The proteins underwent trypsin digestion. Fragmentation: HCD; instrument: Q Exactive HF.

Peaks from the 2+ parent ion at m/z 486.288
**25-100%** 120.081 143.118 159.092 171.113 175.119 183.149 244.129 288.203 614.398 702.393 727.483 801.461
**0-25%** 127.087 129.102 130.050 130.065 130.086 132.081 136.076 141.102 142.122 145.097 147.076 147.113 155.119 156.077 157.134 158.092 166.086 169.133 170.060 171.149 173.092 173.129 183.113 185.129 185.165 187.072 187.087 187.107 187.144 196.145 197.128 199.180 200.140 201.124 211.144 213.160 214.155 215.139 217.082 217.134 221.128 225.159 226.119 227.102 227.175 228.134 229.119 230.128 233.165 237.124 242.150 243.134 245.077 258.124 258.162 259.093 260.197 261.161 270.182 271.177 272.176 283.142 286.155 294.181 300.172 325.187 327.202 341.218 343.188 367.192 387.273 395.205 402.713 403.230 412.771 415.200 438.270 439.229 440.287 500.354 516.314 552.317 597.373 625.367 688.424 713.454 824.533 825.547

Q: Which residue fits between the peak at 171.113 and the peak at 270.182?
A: Taking the difference yields 99.069, in agreement with valine (V), residue mass 99.068.

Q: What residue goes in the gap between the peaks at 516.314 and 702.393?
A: Peak-to-peak difference 186.079; matches tryptophan (W), residue mass 186.079.

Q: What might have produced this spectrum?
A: AVVWLDLR (99%)

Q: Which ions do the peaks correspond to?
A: a(2) (143.118), y(1)-NH3 (158.092), immonium W (159.092), b(2) (171.113), y(1) (175.119), b(3) (270.182), y(2)-NH3 (271.177), y(2) (288.203), y(5)-NH3²⁺ (343.188), y(3) (403.230), int. WLD (415.200), y(4) (516.314), y(5) (702.393), y(6) (801.461)

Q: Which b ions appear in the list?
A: b2 and b3.

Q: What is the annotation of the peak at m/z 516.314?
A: m/z 516.314 is y(4): the last 4 residues (LDLR), charge 1+.

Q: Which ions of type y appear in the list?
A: y1, y2, y3, y4, y5 and y6.

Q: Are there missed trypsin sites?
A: None were missed.